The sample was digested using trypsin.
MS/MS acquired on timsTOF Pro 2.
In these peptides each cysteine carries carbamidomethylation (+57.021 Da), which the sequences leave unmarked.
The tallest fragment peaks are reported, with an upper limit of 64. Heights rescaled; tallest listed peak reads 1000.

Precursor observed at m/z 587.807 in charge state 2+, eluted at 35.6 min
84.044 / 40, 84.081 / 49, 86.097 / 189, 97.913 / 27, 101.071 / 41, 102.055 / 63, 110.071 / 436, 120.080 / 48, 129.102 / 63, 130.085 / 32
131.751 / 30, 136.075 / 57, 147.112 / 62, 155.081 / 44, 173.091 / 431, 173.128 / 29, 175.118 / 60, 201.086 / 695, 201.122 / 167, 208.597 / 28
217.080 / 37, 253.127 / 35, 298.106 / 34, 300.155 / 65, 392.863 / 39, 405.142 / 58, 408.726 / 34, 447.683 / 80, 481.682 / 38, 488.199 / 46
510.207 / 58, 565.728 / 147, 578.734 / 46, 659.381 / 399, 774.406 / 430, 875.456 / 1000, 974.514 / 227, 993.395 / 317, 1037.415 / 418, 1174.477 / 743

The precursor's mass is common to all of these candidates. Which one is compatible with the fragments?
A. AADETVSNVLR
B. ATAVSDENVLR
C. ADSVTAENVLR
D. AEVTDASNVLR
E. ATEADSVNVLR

Best fit: D
How many b and y ions does each candidate match? 2 for A, 2 for B, 1 for C, 7 for D and 3 for E.

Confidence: 99%
Marked peaks:
84.044 Imm-E-H2O
86.097 Imm-L/I
102.055 Imm-E
173.091 a2
173.128 internal VT-CO
175.118 y1
201.086 b2
201.122 internal VT
217.080 internal TD
300.155 b3
659.381 y6
774.406 y7
875.456 y8
974.514 y9